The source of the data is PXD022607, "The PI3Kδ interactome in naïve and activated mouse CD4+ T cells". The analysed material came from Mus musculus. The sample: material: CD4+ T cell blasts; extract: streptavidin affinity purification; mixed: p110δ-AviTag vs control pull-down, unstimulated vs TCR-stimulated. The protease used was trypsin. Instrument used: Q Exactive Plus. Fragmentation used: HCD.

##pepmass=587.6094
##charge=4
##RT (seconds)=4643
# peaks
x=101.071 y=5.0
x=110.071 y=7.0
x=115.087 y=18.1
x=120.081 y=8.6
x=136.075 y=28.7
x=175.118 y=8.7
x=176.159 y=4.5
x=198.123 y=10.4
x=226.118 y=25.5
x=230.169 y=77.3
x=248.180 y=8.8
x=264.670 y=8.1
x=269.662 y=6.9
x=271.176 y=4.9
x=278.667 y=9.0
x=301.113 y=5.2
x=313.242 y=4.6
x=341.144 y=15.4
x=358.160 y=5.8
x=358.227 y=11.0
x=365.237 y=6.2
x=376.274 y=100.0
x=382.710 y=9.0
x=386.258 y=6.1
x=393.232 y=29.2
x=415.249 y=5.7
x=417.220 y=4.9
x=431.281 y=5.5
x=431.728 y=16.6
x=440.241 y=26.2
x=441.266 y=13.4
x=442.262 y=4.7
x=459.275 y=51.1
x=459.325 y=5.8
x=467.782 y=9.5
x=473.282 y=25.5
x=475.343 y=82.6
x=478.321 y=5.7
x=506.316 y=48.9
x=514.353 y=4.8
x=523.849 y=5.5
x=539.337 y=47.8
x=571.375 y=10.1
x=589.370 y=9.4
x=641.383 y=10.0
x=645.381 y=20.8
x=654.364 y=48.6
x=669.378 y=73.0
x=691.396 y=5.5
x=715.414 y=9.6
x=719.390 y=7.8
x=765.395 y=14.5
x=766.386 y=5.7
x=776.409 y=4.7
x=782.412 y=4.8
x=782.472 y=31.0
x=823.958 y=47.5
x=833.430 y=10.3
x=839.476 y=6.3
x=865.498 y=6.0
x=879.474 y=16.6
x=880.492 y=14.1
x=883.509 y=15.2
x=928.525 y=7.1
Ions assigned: y1 +K(+229.16) (376.274) | y2 +V (475.343) | b2 +(+229.16)-GA (358.227) | b3 +T (459.275) | b5 +PY (719.390) | b6 +G (776.409) | b7 +G (833.430) | b9++ +VK(+229.16) (645.381) | b12++ +LED (823.958) | b13++ +L (880.492) | b3-H2O (441.266) | b14-NH3++ (928.525) | a3 (431.281) | a5 (691.396) | int(LED) (358.160) | int(GVK(+229.16)) (514.353) | int(GGVK(+229.16)) (571.375) | int(K(+229.16)LED) (715.414) | imm(Y) (136.075) | whole tag (230.169)
Putative IDs:
#1 (+229.16)-GATPYGGVK(+229.16)LEDLIVK(+229.16): near certain
Modified residues: a TMT 6/10/11-plex tag on the N-terminus, a TMT 6/10/11-plex tag on K9 and a TMT 6/10/11-plex tag on K16 | Cleavages seen: 10 of 15 | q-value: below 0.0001 | Source protein: Acetyl-CoA acetyltransferase, mitochondrial (Acat1, Q8QZT1) | Location: 163-178 | Order not shown by the fragments: G1-A2, P4-Y5, V8-K9, L10-D12